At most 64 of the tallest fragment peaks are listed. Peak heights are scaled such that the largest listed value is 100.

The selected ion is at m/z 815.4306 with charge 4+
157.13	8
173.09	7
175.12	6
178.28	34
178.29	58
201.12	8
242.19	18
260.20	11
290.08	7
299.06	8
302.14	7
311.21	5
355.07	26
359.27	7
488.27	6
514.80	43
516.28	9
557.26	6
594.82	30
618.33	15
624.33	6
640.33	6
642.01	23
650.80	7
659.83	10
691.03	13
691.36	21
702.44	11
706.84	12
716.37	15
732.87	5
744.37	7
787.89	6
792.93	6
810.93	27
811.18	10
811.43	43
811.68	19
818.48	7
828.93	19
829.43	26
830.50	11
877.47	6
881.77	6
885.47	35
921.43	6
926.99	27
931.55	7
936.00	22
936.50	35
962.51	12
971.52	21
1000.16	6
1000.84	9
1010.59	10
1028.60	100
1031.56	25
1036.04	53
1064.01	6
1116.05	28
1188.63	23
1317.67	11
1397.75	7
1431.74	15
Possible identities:
* LSLGFSHPVDHQLPAGITAEC(+57.02)PTQTEIVLK (confidence 0.90)
Mods: carbamidomethylation on C21; Chemical formula: C145H232N38O45S; Theoretical neutral mass: 3257.6754 Da; Cleavages seen: 14 of 29; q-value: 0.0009; Organism: Escherichia coli; Termini: one end was not made by the enzyme; Order taken from the database: L1-S2, L3-Q12, P14-G16, T25-I27, L29-K30
Fragment matches: 260.20 y_2, 359.27 y_3, 702.44 y_6, 830.50 y_7, 931.55 y_8, 1028.60 y_9, 514.80 y_9++, 1188.63 y_10, 594.82 y_10++, 1317.67 y_11, 201.12 b_2, 659.83 b_12++, 1431.74 b_13, 716.37 b_13++, 828.93 b_16++, 885.47 b_17++, 936.00 b_18++, 624.33 b_18+++, 971.52 b_19++, 1036.04 b_20++, 691.03 b_20+++, 1116.05 b_21++, 744.37 b_21+++, 242.19 y_2-H2O, 1010.59 y_9-H2O, 926.99 b_18-H2O++, 962.51 b_19-H2O++, 810.93 p-H2O++++, 811.18 p-NH3++++, 173.09 int TA, 290.08 int EC(+57.02), 302.14 int TAE, 557.26 int PTQTE, 691.36 b_20+++ isotope, 829.43 b_16++ isotope, 936.50 b_18++ isotope

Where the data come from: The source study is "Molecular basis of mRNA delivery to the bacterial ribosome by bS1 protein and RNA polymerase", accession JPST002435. Material from Escherichia coli was analysed. Recorded for this sample: fraction: peptide SEC fraction 6. Protein digestion was performed with trypsin. Recorded with HCD fragmentation (instrument: Orbitrap Fusion Lumos).